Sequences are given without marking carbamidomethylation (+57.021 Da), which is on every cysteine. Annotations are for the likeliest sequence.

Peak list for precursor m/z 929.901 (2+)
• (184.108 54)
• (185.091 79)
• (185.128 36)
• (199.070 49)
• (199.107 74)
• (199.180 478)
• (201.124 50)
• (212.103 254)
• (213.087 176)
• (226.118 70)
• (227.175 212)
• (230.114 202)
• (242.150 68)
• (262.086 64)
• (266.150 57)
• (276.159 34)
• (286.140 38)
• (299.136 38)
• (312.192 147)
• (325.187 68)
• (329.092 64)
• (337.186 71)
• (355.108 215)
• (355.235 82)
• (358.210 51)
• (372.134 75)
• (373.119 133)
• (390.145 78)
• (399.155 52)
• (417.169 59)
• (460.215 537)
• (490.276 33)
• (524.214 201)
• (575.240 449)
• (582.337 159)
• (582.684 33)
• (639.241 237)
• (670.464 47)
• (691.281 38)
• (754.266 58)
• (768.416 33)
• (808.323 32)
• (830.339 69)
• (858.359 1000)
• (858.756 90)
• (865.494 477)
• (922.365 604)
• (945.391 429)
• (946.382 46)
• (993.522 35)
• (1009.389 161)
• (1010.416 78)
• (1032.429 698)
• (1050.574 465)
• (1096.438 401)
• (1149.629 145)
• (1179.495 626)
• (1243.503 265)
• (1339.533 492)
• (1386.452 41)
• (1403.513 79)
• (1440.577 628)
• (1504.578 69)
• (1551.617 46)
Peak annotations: y4+ (524.214), y5+ +D (639.241), y6+ +D (754.266), y8+ +PA (922.365), y9+ +S (1009.389), y10+ +S (1096.438), y11+ +F (1243.503), y12+ +C (1403.513), y13+ +T (1504.578), b2+ +LL (227.175), b3+ +Q (355.235), y4-CH4SO+ (460.215), y5-CH4SO+ (575.240), y8-CH4SO+ (858.359), y9-CH4SO+ (945.391), y10-CH4SO+ (1032.429), y11-CH4SO+ (1179.495), y12-CH4SO+ (1339.533), y13-CH4SO+ (1440.577), b14-H2O+ (1551.617), a2+ (199.180), internal QTC-H2O (372.134), internal QTC (390.145), internal PADD (399.155)
Candidate peptides: {"LLQTCFSSPADDSM(ox)DR": 0.99}
Chemical formula: C75H119N21O30S2
Calculated monoisotopic mass: 1857.7873 Da
Explained intensity: 67%
Backbone bonds with an ion: 10 of 15
Organism: Homo sapiens
Observed mass: 1857.787 Da
Stretches of unproven order: P9-A10, S13-R16

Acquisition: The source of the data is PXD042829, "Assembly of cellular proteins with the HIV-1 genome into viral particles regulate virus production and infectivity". Sample: Homo sapiens. Conditions of this sample: strain: SupT1; material: Flag immunoprecipitate from cell lysate. Digestion of the proteins employed trypsin. Measurements were performed with Q Exactive as the instrument. The peak lists were processed by MaxQuant, which moves fragments of known charge to their 1+ m/z.